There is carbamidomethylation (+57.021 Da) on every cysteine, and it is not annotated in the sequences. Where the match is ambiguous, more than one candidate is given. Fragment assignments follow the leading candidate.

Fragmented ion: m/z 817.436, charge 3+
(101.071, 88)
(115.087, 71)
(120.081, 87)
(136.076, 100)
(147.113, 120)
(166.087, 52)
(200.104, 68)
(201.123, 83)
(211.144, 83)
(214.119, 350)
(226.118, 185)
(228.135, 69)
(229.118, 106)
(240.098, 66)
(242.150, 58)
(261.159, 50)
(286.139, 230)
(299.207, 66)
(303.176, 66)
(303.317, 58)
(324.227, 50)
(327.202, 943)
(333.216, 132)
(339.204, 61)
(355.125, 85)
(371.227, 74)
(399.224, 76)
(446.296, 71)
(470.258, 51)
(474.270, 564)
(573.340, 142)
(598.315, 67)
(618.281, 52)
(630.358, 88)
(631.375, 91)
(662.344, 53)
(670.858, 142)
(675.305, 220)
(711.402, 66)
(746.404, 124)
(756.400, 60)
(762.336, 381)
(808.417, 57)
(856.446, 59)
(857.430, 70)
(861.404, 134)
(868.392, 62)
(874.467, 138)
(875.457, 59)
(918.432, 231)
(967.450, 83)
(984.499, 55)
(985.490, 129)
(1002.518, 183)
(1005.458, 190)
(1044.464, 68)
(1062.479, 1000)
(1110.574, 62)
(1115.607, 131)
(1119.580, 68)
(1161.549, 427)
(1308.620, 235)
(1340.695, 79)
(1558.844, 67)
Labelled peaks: 101.071 imm. Q | 147.113 y1 | 201.123 a2 | 229.118 b2 | 242.150 internal GIA | 286.139 b3 | 333.216 y3 | 339.204 internal PQI | 371.227 a4 | 399.224 b4 | 446.296 y4 | 470.258 b5 | 598.315 b6 | 631.375 y6 | 662.344 y12-NH3++ | 670.858 y12++ | 711.402 b7 | 746.404 y7 | 808.417 b8-NH3 | 856.446 y8-H2O | 857.430 y8-NH3 | 874.467 y8 | 984.499 y9-H2O | 985.490 y9-NH3 | 1002.518 y9 | 1110.574 b11 | 1115.607 y10 | 1340.695 y12 | 1558.844 b15-H2O
Potential peptides:
1) DLGIAQINLGDPQIQQDGQISVK (99%)
Chemical formula: C105H176N30O37
Share of listed intensity explained: 29%
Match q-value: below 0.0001
Neutral mass: 2449.286 Da
Residues whose order the peaks leave open: D1-L2, N8-D11, P12-Q13, G18-Q19, S21-V22

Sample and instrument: Protein digestion was performed with trypsin. Note that fragmentation was by HCD.